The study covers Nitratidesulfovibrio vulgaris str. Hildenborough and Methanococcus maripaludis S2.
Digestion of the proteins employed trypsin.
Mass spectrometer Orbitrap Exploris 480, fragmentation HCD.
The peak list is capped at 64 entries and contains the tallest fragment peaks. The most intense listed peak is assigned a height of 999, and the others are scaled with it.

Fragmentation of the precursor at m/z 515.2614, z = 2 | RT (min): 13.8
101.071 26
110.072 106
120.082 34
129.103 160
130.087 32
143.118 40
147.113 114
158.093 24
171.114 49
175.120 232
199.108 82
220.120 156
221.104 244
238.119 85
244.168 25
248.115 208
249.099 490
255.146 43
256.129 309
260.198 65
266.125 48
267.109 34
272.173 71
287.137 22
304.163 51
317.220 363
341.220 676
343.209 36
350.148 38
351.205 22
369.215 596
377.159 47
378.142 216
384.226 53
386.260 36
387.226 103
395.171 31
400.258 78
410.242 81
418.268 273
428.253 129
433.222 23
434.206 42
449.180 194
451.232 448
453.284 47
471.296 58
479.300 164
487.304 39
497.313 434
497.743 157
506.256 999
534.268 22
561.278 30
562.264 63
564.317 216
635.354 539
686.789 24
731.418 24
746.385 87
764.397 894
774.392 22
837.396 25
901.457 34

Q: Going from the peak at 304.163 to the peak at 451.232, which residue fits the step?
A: It works out to 147.069, which fits phenylalanine (F) (residue mass 147.068).

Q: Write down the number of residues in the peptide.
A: It contains 8 residues.

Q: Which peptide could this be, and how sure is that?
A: QHEALFER
How sure: 99%

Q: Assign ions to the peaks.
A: y1 +R at 175.120, y2 +E at 304.163, y3 +F at 451.232, y4 +L at 564.317, y5 +A at 635.354, y6 +E at 764.397, y7 +H at 901.457, b2 +QH at 266.125, b3 +E at 395.171, y1-NH3 at 158.093, y2-NH3 at 287.137, y3-H2O at 433.222, y3-NH3 at 434.206, y6-H2O at 746.385, b2-H2O at 248.115, b2-NH3 at 249.099, b3-H2O at 377.159, b3-NH3 at 378.142, b4-NH3 at 449.180, b5-H2O at 561.278, b5-NH3 at 562.264, b7-H2O at 837.396, a1 at 101.071, precursor-H2O++ at 506.256, internal HE at 267.109, H immonium at 110.072, F immonium at 120.082

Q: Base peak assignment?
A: For m/z 506.256, the assignment is precursor-H2O++: the whole peptide after loss of water.